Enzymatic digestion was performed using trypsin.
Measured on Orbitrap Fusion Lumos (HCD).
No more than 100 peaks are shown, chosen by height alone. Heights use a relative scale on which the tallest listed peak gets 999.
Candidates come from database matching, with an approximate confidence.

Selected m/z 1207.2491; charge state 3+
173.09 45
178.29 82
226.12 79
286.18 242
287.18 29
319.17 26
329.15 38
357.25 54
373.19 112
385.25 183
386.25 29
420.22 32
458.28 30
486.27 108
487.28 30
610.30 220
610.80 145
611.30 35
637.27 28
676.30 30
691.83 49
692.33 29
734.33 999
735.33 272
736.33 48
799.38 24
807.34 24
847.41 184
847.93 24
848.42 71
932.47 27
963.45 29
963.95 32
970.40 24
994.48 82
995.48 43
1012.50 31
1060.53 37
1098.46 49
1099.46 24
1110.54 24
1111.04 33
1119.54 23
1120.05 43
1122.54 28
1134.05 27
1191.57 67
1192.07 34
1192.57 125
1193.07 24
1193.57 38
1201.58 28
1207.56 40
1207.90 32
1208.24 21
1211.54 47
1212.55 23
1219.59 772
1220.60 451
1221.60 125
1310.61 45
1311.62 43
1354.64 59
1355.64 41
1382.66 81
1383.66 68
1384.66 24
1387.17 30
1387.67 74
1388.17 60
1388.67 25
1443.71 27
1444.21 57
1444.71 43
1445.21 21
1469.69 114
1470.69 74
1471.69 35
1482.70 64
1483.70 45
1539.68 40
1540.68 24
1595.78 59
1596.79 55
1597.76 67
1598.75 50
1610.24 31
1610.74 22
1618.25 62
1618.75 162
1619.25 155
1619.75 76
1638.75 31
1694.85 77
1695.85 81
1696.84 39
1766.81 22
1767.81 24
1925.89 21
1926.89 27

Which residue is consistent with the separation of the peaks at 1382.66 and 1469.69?
The spacing of 87.03 matches serine (S), whose residue mass is 87.03.

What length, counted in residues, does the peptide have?
32 amino acid residues.

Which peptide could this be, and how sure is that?
TALVPYSAEQMYQLVNDVQSYPQFLPGC(+57.02)TGSR
Match probability: 0.99
Could also be: none close

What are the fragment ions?
173.09 b2+, 226.12 internal PQ, 286.18 b3+, 287.18 b3+ iso1, 319.17 y3+, 329.15 internal AEQ, 357.25 a4+, 373.19 internal PQF, 385.25 b4+, 386.25 b4+ iso1, 420.22 y4+, 486.27 internal PQFL, 487.28 internal PQFL iso1, 610.30 y11++, 610.80 y11++ iso1, 611.30 y11++ iso2, 637.27 y6+, 676.30 internal PYSAEQ, 691.83 y12++, 692.33 y12++ iso1, 734.33 y7+, 735.33 y7+ iso1, 736.33 y7+ iso2, 799.38 y14++, 847.41 y8+, 848.42 y8+ iso1, 932.47 b9+, 963.45 y17++, 963.95 y17++ iso1, 994.48 y9+, 995.48 y9+ iso1, 1060.53 b10+, 1122.54 y10+, 1191.57 b11+, 1201.58 precursor-NH3+++, 1219.59 y11+, 1220.60 y11+ iso1, 1221.60 y11+ iso2, 1354.64 b12+, 1355.64 b12+ iso1, 1382.66 y12+, 1383.66 y12+ iso1, 1384.66 y12+ iso2, 1469.69 y13+, 1470.69 y13+ iso1, 1471.69 y13+ iso2, 1482.70 b13+, 1483.70 b13+ iso1, 1595.78 b14+, 1596.79 b14+ iso1, 1597.76 y14+, 1598.75 y14+ iso1, 1618.25 y28++, 1618.75 y28++ iso1, 1619.25 y28++ iso2, 1619.75 y28++ iso3, 1694.85 b15+, 1695.85 b15+ iso1, 1696.84 b15+ iso2, 1925.89 y17+, 1926.89 y17+ iso1

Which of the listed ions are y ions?
y3, y4, y6, y7, y8, y9, y10, y11, y12, y13, y14, y17 and y28.

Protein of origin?
Ribosome association toxin RatA (ratA, P0AGL5), residues 20 to 51.

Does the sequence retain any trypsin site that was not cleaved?
None.